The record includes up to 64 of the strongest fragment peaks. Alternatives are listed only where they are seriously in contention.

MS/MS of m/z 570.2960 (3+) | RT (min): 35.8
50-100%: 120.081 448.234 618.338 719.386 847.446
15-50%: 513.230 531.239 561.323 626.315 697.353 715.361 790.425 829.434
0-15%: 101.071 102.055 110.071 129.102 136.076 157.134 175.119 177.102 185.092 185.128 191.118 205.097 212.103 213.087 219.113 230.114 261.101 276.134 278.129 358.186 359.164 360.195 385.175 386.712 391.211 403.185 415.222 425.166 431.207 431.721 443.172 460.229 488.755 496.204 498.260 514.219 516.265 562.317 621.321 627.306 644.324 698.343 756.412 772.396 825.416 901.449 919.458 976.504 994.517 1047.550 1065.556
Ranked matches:
- QTETAIAFGATGIGLCR [0.99]
Monoisotopic mass: 1707.8614 Da
Bonds covered: 13 of 16
Assigned peaks:
101.07,a1
102.06,Imm-E
120.08,Imm-F
157.13,int(AI-CO)
175.12,y1
177.10,int(FG-CO)
185.13,int(AI)
191.12,int(AF-CO)
205.10,int(FG)
212.10,b2-H2O
213.09,b2-NH3
219.11,int(AF)
230.11,b2
261.10,y2-NH3
276.13,int(AFG)
278.13,y2
360.20,y7(2+)
386.71,y8-H2O(2+)
391.21,y3
403.19,int(TETA)
415.22,y9-H2O(2+)
431.21,y4-NH3
443.17,b4-NH3
448.23,y4
488.76,y10-H2O(2+)
513.23,b5-H2O
514.22,b5-NH3
531.24,b5
561.32,y5
618.34,y6
626.32,b6-H2O
627.31,b6-NH3
644.32,b6
697.35,b7-H2O
698.34,b7-NH3
715.36,b7
719.39,y7
790.43,y8
829.43,y9-H2O
847.45,y9
901.45,b9-H2O
919.46,b9
976.50,y10-H2O
994.52,y10
1047.55,y11-H2O
1065.56,y11

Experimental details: Taxon: Akkermansia muciniphila ATCC BAA-835. The sample: strain: MucT (ATCC BAA-835); material: cells; medium: basal medium; treatment: vehicle control; time: 21 h. Proteins were subjected to digestion with trypsin. MS2 spectra: HCD, acquired on Orbitrap Exploris 480.